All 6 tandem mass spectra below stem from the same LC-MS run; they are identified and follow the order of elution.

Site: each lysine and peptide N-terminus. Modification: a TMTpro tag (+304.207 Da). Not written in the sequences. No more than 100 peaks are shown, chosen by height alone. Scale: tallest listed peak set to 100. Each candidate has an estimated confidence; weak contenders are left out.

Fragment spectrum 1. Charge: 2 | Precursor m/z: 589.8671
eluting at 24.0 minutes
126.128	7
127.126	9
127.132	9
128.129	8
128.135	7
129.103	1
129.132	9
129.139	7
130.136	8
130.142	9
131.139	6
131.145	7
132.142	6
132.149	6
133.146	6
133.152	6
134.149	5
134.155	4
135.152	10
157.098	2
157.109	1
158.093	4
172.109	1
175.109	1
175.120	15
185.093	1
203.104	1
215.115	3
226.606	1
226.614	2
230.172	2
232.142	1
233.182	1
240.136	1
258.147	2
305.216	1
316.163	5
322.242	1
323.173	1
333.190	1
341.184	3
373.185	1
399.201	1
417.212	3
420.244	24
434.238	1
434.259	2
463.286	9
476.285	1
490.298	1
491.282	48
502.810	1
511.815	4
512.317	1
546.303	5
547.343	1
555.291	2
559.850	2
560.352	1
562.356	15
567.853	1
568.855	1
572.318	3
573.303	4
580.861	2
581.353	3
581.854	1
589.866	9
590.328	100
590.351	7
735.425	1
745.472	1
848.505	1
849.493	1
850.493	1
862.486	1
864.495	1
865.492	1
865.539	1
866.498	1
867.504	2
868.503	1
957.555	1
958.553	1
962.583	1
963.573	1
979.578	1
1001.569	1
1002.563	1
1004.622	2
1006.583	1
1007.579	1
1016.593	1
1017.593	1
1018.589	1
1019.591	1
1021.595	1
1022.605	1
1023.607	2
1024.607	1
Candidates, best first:
  ELSTLRR | fairly confident, 85%
  EISTIRR | doubtful, 5%
I/L variants: identical fragment masses.
Calculated monoisotopic mass: 1177.7104 Da
Fragment ions (first sequence):
* 126.128 = reporter
* 127.126 = reporter
* 127.132 = reporter
* 128.129 = reporter
* 128.135 = reporter
* 129.132 = reporter
* 129.139 = reporter
* 130.136 = reporter
* 130.142 = reporter
* 131.139 = reporter
* 131.145 = reporter
* 132.142 = reporter
* 132.149 = reporter
* 133.146 = reporter
* 133.152 = reporter
* 134.149 = reporter
* 134.155 = reporter
* 135.152 = reporter
* 157.109 = y(1)-H2O
* 158.093 = y(1)-NH3
* 175.120 = y(1)
* 305.216 = intact tag
* 434.259 = b(1)
* 502.810 = b(6) 2+
* 547.343 = b(2)
* 580.861 = parent-H2O 2+
* 581.353 = parent-NH3 2+
* 581.854 = parent-NH3 2+ 13C
* 589.866 = parent 2+
* 735.425 = b(4)
* 745.472 = y(6)
* 848.505 = b(5)

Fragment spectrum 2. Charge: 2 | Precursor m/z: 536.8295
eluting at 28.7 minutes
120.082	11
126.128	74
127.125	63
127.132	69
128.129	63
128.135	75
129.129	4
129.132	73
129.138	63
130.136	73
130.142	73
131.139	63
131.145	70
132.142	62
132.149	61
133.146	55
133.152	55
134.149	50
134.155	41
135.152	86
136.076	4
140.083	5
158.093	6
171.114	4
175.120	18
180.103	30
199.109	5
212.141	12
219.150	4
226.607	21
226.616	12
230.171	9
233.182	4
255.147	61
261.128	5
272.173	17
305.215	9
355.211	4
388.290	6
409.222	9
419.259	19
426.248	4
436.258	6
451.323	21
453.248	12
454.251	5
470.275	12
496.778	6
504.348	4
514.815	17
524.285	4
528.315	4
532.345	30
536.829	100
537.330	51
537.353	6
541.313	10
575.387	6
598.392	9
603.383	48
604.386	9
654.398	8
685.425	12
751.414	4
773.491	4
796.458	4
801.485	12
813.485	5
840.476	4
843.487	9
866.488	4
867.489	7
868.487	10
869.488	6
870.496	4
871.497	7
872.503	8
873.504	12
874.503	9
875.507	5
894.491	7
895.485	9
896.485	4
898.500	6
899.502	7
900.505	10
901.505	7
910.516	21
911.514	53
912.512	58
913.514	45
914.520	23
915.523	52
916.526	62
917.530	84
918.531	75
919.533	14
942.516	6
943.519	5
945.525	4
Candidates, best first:
  NLAPTPR | confident, 99%
Calculated monoisotopic mass: 1071.6361 Da; Source protein: Interferon regulatory factor 2-binding protein 1 (Irf2bp1, Q8R3Y8); Position in protein: 373-379
Fragment ions:
* 126.128 = reporter
* 127.125 = reporter
* 127.132 = reporter
* 128.129 = reporter
* 128.135 = reporter
* 129.129 = reporter
* 129.132 = reporter
* 129.138 = reporter
* 130.136 = reporter
* 130.142 = reporter
* 131.139 = reporter
* 131.145 = reporter
* 132.142 = reporter
* 132.149 = reporter
* 133.146 = reporter
* 133.152 = reporter
* 134.149 = reporter
* 134.155 = reporter
* 135.152 = reporter
* 158.093 = y(1)-NH3
* 175.120 = y(1)
* 255.147 = y(2)-NH3
* 272.173 = y(2)
* 305.215 = intact tag
* 355.211 = y(3)-H2O
* 419.259 = b(1)
* 453.248 = y(4)-NH3
* 454.251 = y(4)-NH3 13C
* 470.275 = y(4)
* 504.348 = a(2)
* 524.285 = y(5)-NH3
* 528.315 = parent-NH3 2+
* 532.345 = b(2)
* 536.829 = parent 2+
* 537.330 = parent 2+ 13C
* 541.313 = y(5)
* 575.387 = a(3)
* 603.383 = b(3)
* 604.386 = b(3) 13C
* 654.398 = y(6)
* 773.491 = a(5)
* 801.485 = b(5)

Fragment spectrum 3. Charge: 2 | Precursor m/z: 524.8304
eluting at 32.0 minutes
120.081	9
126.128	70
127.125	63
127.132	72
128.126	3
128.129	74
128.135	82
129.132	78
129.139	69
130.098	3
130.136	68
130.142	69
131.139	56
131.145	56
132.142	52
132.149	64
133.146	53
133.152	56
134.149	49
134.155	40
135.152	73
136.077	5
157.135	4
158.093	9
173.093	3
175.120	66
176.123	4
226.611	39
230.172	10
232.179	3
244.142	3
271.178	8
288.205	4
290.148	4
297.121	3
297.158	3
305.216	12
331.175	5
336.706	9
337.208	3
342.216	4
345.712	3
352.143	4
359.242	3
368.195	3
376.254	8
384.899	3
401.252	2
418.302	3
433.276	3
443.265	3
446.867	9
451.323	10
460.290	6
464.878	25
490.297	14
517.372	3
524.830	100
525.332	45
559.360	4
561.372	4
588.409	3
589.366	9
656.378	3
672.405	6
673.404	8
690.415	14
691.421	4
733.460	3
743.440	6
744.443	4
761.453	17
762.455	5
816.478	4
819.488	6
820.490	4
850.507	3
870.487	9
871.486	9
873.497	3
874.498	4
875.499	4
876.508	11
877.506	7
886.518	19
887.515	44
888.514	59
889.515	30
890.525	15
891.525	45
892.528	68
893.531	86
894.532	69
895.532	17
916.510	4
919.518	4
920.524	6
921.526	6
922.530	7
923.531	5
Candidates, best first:
  ANVTAIR | confident, 99%
Calculated monoisotopic mass: 1047.6361 Da; Source protein: T-complex protein 1 subunit gamma (Cct3, P80318); Position in protein: 307-313
Fragment ions:
* 126.128 = reporter
* 127.125 = reporter
* 127.132 = reporter
* 128.126 = reporter
* 128.129 = reporter
* 128.135 = reporter
* 129.132 = reporter
* 129.139 = reporter
* 130.136 = reporter
* 130.142 = reporter
* 131.139 = reporter
* 131.145 = reporter
* 132.142 = reporter
* 132.149 = reporter
* 133.146 = reporter
* 133.152 = reporter
* 134.149 = reporter
* 134.155 = reporter
* 135.152 = reporter
* 158.093 = y(1)-NH3
* 175.120 = y(1)
* 176.123 = y(1) 13C
* 271.178 = y(2)-NH3
* 288.205 = y(2)
* 305.216 = intact tag
* 342.216 = y(3)-NH3
* 359.242 = y(3)
* 376.254 = b(1)
* 443.265 = y(4)-NH3
* 460.290 = y(4)
* 490.297 = b(2)
* 524.830 = parent 2+
* 525.332 = parent 2+ 13C
* 559.360 = y(5)
* 561.372 = a(3)
* 589.366 = b(3)
* 656.378 = y(6)-NH3
* 672.405 = b(4)-H2O
* 673.404 = y(6)
* 690.415 = b(4)
* 691.421 = b(4) 13C
* 733.460 = a(5)
* 743.440 = b(5)-H2O
* 744.443 = b(5)-H2O 13C
* 761.453 = b(5)
* 762.455 = b(5) 13C

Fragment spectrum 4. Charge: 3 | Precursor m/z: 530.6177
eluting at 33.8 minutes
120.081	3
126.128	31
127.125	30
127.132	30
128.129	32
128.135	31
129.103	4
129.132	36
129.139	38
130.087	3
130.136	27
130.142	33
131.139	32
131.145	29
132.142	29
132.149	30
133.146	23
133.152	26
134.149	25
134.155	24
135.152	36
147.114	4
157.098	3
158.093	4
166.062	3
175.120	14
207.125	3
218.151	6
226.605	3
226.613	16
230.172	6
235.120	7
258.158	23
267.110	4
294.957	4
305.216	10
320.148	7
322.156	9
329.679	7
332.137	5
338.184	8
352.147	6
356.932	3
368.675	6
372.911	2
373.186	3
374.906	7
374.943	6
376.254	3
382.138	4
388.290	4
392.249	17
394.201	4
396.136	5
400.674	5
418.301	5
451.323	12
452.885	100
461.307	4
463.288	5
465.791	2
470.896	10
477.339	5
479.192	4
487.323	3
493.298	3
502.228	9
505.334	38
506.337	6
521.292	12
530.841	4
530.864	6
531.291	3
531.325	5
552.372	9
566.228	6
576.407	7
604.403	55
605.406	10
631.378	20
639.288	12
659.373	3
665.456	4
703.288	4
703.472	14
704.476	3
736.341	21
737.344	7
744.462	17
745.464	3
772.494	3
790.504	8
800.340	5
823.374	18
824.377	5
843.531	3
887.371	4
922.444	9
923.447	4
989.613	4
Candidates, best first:
  SLVVSPHEDM[+15.9949]R | confident, 99%
Calculated monoisotopic mass: 1588.8204 Da; Source protein: Serine/threonine-protein kinase mTOR (Mtor, Q9JLN9); Position in protein: 1641-1651
Fragment ions:
* 126.128 = reporter
* 127.125 = reporter
* 127.132 = reporter
* 128.129 = reporter
* 128.135 = reporter
* 129.132 = reporter
* 129.139 = reporter
* 130.136 = reporter
* 130.142 = reporter
* 131.139 = reporter
* 131.145 = reporter
* 132.142 = reporter
* 132.149 = reporter
* 133.146 = reporter
* 133.152 = reporter
* 134.149 = reporter
* 134.155 = reporter
* 135.152 = reporter
* 158.093 = y(1)-NH3
* 175.120 = y(1)
* 258.158 = y(2)-CH4SO
* 305.216 = intact tag
* 320.148 = y(5)-CH4SO 2+
* 322.156 = y(2)
* 352.147 = y(5) 2+
* 368.675 = y(6)-CH4SO 2+
* 373.186 = y(3)-CH4SO
* 382.138 = internal-HED
* 392.249 = b(1)
* 400.674 = y(6) 2+
* 477.339 = a(2)
* 479.192 = internal-PHED
* 487.323 = b(2)-H2O
* 502.228 = y(4)-CH4SO
* 505.334 = b(2)
* 506.337 = b(2) 13C
* 566.228 = y(4)
* 576.407 = a(3)
* 604.403 = b(3)
* 605.406 = b(3) 13C
* 639.288 = y(5)-CH4SO
* 703.288 = y(5)
* 703.472 = b(4)
* 704.476 = b(4) 13C
* 736.341 = y(6)-CH4SO
* 737.344 = y(6)-CH4SO 13C
* 772.494 = b(5)-H2O
* 790.504 = b(5)
* 800.340 = y(6)
* 823.374 = y(7)-CH4SO
* 824.377 = y(7)-CH4SO 13C
* 887.371 = y(7)
* 922.444 = y(8)-CH4SO
* 923.447 = y(8)-CH4SO 13C

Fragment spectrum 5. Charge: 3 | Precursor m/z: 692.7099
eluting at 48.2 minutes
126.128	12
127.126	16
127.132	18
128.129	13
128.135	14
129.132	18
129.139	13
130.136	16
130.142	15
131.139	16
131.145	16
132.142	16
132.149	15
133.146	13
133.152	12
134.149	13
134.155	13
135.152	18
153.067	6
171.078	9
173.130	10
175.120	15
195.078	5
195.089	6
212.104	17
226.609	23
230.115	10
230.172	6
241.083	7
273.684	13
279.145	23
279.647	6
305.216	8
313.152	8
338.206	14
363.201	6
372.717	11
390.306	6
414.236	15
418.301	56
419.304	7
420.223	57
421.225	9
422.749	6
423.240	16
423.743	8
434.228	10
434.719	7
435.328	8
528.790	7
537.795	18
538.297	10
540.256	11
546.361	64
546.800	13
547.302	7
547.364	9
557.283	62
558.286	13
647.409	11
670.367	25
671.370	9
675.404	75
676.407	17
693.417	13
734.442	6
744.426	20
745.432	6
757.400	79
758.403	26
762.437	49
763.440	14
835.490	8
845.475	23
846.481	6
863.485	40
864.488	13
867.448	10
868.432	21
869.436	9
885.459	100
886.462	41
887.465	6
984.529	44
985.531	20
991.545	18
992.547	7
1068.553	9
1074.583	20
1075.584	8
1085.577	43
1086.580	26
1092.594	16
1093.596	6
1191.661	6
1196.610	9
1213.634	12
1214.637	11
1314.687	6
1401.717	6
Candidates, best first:
  LQESTQTVQSLHGSTR | confident, 99%
Calculated monoisotopic mass: 2075.0932 Da; Source protein: Serine/threonine-protein kinase MRCK beta (Cdc42bpb, Q7TT50); Position in protein: 461-476
Fragment ions:
* 126.128 = reporter
* 127.126 = reporter
* 127.132 = reporter
* 128.129 = reporter
* 128.135 = reporter
* 129.132 = reporter
* 129.139 = reporter
* 130.136 = reporter
* 130.142 = reporter
* 131.139 = reporter
* 131.145 = reporter
* 132.142 = reporter
* 132.149 = reporter
* 133.146 = reporter
* 133.152 = reporter
* 134.149 = reporter
* 134.155 = reporter
* 135.152 = reporter
* 175.120 = y(1)
* 195.089 = internal-HG
* 212.104 = internal-TQ-H2O
* 230.115 = internal-TQ
* 279.145 = y(5) 2+
* 279.647 = y(5) 2+ 13C
* 305.216 = intact tag
* 363.201 = y(3)
* 390.306 = a(1)
* 418.301 = b(1)
* 419.304 = b(1) 13C
* 420.223 = y(4)
* 421.225 = y(4) 13C
* 434.228 = y(8)-H2O 2+
* 434.719 = y(8)-NH3 2+
* 540.256 = y(5)-NH3
* 546.361 = b(2)
* 547.364 = b(2) 13C
* 557.283 = y(5)
* 558.286 = y(5) 13C
* 647.409 = a(3)
* 670.367 = y(6)
* 671.370 = y(6) 13C
* 675.404 = b(3)
* 676.407 = b(3) 13C
* 734.442 = a(4)
* 744.426 = b(4)-H2O
* 745.432 = b(4)-H2O 13C
* 757.400 = y(7)
* 758.403 = y(7) 13C
* 762.437 = b(4)
* 763.440 = b(4) 13C
* 835.490 = a(5)
* 845.475 = b(5)-H2O
* 846.481 = b(5)-H2O 13C
* 863.485 = b(5)
* 864.488 = b(5) 13C
* 867.448 = y(8)-H2O
* 868.432 = y(8)-NH3
* 869.436 = y(8)-NH3 13C
* 885.459 = y(8)
* 886.462 = y(8) 13C
* 887.465 = y(8) 13C2
* 984.529 = y(9)
* 985.531 = y(9) 13C
* 991.545 = b(6)
* 992.547 = b(6) 13C
* 1068.553 = y(10)-NH3
* 1074.583 = b(7)-H2O
* 1075.584 = b(7)-H2O 13C
* 1085.577 = y(10)
* 1086.580 = y(10) 13C
* 1092.594 = b(7)
* 1093.596 = b(7) 13C
* 1191.661 = b(8)
* 1196.610 = y(11)-NH3
* 1213.634 = y(11)
* 1214.637 = y(11) 13C
* 1314.687 = y(12)
* 1401.717 = y(13)

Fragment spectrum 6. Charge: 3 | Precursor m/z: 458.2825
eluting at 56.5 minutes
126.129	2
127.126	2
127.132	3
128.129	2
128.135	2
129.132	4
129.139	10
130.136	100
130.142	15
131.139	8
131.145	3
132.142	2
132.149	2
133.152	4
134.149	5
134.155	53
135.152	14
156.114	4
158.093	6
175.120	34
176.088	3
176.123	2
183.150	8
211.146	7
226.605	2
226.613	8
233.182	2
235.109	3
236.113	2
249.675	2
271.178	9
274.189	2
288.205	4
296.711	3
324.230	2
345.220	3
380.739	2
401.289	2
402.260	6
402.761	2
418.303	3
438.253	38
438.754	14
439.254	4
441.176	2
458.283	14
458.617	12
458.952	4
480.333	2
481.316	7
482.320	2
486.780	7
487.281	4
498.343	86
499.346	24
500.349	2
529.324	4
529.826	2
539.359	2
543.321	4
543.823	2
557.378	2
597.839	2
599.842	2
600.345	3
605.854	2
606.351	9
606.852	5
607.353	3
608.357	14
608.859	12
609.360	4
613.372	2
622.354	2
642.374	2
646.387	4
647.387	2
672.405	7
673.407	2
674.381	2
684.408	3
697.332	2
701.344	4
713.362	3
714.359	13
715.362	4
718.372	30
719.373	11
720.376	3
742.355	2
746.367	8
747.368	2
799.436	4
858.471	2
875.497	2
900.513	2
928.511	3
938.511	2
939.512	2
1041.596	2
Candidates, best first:
  LRDADPILR | confident, 99%
Calculated monoisotopic mass: 1371.8159 Da; Source protein: Carbamoyl-phosphate synthase [ammonia], mitochondrial (Cps1, Q8C196); Position in protein: 1318-1326
Fragment ions:
* 126.129 = reporter
* 127.126 = reporter
* 127.132 = reporter
* 128.129 = reporter
* 128.135 = reporter
* 129.132 = reporter
* 129.139 = reporter
* 130.136 = reporter
* 130.142 = reporter
* 131.139 = reporter
* 131.145 = reporter
* 132.142 = reporter
* 132.149 = reporter
* 133.152 = reporter
* 134.149 = reporter
* 134.155 = reporter
* 135.152 = reporter
* 158.093 = y(1)-NH3
* 175.120 = y(1)
* 176.123 = y(1) 13C
* 183.150 = internal-PI-CO
* 211.146 = internal-PI
* 249.675 = y(4) 2+
* 271.178 = y(2)-NH3
* 288.205 = y(2)
* 324.230 = internal-PIL
* 345.220 = b(3) 2+
* 380.739 = b(4) 2+
* 401.289 = y(3)
* 418.303 = b(1)
* 438.253 = b(5) 2+
* 438.754 = b(5) 2+ 13C
* 439.254 = b(5) 2+ 13C2
* 458.283 = parent 3+
* 458.617 = parent 3+ 13C
* 458.952 = parent 3+ 13C2
* 480.333 = y(4)-H2O
* 481.316 = y(4)-NH3
* 482.320 = y(4)-NH3 13C
* 486.780 = b(6) 2+
* 487.281 = b(6) 2+ 13C
* 498.343 = y(4)
* 499.346 = y(4) 13C
* 500.349 = y(4) 13C2
* 543.321 = b(7) 2+
* 543.823 = b(7) 2+ 13C
* 557.378 = b(2)-NH3
* 613.372 = y(5)
* 672.405 = b(3)-NH3
* 673.407 = b(3)-NH3 13C
* 684.408 = y(6)
* 799.436 = y(7)
* 858.471 = b(5)-NH3
* 875.497 = b(5)
* 938.511 = y(8)-NH3
* 939.512 = y(8)-NH3 13C

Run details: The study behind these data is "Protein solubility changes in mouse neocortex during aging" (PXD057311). Sample: Mus musculus. The study examines how protein solubility changes in mouse neocortex during aging, profiling the insoluble proteome (insolubilome) as a readout of proteostasis. Neocortex tissue fractions from mice of different ages were labelled with 18-plex TMT, pooled and fractionated, so every run contains all conditions. Conditions of this sample: run type: fraction series; material: neocortex; fraction: basic pH fraction 64. Protein cleavage by trypsin. MS instrument: Orbitrap Exploris 480 | fragmentation: HCD.